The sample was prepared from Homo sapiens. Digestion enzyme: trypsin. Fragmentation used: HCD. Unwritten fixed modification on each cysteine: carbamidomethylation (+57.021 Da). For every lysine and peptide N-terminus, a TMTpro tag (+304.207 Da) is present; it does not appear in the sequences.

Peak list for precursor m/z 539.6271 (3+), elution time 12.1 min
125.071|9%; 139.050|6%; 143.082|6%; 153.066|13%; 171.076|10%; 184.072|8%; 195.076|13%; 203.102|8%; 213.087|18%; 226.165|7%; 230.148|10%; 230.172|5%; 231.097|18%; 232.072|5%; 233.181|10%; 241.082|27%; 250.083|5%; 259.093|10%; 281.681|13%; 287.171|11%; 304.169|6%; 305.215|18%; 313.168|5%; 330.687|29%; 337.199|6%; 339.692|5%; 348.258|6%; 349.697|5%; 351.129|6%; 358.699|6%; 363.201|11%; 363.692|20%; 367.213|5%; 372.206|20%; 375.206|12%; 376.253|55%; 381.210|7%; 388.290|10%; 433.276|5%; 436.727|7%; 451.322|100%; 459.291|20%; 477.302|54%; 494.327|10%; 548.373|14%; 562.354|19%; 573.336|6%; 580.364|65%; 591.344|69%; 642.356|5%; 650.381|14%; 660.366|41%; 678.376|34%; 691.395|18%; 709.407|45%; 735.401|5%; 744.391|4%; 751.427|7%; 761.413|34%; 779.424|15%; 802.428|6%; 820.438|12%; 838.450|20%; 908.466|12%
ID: ATNSTEEEK - almost certain
Mods: only the fixed ones
Formula: C55[13C]14H115N13[15N]4O26
Precursor mass error: +2.7 ppm
Share of listed intensity explained: 71%
Bond coverage: 8 of 8
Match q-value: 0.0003
Taxon: Homo sapiens
Order taken from the database: none
Fragment matches:
125.071|9% (none); 139.050|6% (none); 143.082|6% (none); 153.066|13% (none); 171.076|10% (none); 184.072|8% (none); 195.076|13% (none); 203.102|8% (internal-TE-CO); 213.087|18% (internal-TE-H2O); 226.165|7% (y1^2); 230.148|10% (none); 230.172|5% (none); 231.097|18% (internal-TE); 232.072|5% (none); 233.181|10% (none); 241.082|27% (internal-EE-H2O); 250.083|5% (none); 259.093|10% (internal-EE); 281.681|13% (y2-H2O^2); 287.171|11% (none); 304.169|6% (none); 305.215|18% (tag ion); 313.168|5% (none); 330.687|29% (none); 337.199|6% (none); 339.692|5% (none); 348.258|6% (a1); 349.697|5% (none); 351.129|6% (none); 358.699|6% (none); 363.201|11% (none); 363.692|20% (none); 367.213|5% (none); 372.206|20% (none); 375.206|12% (none); 376.253|55% (b1); 381.210|7% (none); 388.290|10% (none); 433.276|5% (none); 436.727|7% (none); 451.322|100% (y1); 459.291|20% (b2-H2O); 477.302|54% (b2); 494.327|10% (none); 548.373|14% (none); 562.354|19% (y2-H2O); 573.336|6% (b3-H2O); 580.364|65% (y2); 591.344|69% (b3); 642.356|5% (none); 650.381|14% (a4); 660.366|41% (b4-H2O); 678.376|34% (b4); 691.395|18% (y3-H2O); 709.407|45% (y3); 735.401|5% (none); 744.391|4% (none); 751.427|7% (a5); 761.413|34% (b5-H2O); 779.424|15% (b5); 802.428|6% (none); 820.438|12% (y4-H2O); 838.450|20% (y4); 908.466|12% (b6)